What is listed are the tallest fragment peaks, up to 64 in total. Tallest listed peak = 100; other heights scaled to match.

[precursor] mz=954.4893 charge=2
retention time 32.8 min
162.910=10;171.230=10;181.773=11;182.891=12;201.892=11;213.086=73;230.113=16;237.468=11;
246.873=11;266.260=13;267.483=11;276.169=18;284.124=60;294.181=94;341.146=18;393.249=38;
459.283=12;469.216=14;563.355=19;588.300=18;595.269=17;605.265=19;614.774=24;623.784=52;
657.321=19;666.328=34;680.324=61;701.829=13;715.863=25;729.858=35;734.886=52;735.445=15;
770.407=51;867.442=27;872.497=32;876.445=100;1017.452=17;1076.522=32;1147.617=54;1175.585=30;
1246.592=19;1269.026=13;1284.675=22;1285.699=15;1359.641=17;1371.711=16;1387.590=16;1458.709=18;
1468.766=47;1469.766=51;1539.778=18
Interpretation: GVPDAPSHFQHTAGLVFK, 99%
Mods: none; Molecular formula: C88H130N24O24; Monoisotopic mass: 1906.9690 Da; Explained intensity: 58%; Cleavages seen: 12 of 17; Organism: Flavobacterium johnsoniae; Measured neutral mass: 1906.964 Da; Specificity: one end was not made by the enzyme; Residues the ladder does not order: G1-V2, P3-D4, F9-Q10, T12-A13, F17-K18
Fragment matches:
ion	m/z
y2	294.181
y3	393.249
y5	563.355
y7	735.445
y8	872.497
y10	1147.617
y11	1284.675
y12	1371.711
y13	1468.766
y13(2+)	734.886
y14(2+)	770.407
y16(2+)	876.445
b14(2+)	701.829
y2-18	276.169
y16-18(2+)	867.442
internal-PD	213.086
internal-TAG	230.113
internal-PDA	284.124
internal-PSHF	469.216
internal-PDAPSH	605.265
y13 13C	1469.766

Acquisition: The sample was taken from Flavobacterium johnsoniae UW101. Sample details: strain: UW101; extract: SDS-PAGE gel bands, trypsin digest. Enzyme used for proteolysis: trypsin. Spectra from Orbitrap Fusion Lumos.